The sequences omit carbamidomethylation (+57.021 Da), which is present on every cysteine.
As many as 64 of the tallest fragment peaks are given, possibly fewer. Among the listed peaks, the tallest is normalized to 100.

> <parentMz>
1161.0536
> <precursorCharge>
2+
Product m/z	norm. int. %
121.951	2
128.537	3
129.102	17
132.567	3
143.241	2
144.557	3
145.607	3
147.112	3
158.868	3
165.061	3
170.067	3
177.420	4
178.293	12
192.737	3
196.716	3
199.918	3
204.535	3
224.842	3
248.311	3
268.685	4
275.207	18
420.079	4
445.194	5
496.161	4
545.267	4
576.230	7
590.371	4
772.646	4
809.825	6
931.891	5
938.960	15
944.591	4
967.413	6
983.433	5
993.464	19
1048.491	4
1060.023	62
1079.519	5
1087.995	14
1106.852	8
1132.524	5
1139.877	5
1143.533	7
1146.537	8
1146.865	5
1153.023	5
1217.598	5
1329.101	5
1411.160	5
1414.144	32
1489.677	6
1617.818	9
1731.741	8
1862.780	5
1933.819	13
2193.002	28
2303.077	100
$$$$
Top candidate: SDLEMQYETLQEELMALKK, carrying a sodium ion in place of a proton (+21.982 Da) at an undetermined site [highly likely, 90%]
Protein: Keratin, type I cytoskeletal 9 (KRT9, P35527)
Protein positions: 272-290
Taxon: Homo sapiens
Precursor neutral mass: 2320.093 Da
Peak identities: {"y1-H2O+": 129.102, "y1+": 147.112, "y2+": 275.207, "b4+": 445.194, "b5+": 576.230, "y5+": 590.371, "y15++": 938.960, "y17++": 1060.023, "b18++": 1087.995, "y13+": 1617.818, "b14+": 1731.741, "b15+": 1862.780, "b16+": 1933.819}

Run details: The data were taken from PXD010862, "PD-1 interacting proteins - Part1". The sample analysed here came from Mus musculus. Recorded for this sample: material: CD4+ effector T cells; extract: Strep-Tactin affinity purification of PD-1 complexes. Enzyme used for proteolysis: trypsin. The instrument used was Orbitrap Fusion Lumos. These are deconvoluted peaks, so an ion of higher charge, the precursor included, can appear at its 1+ m/z.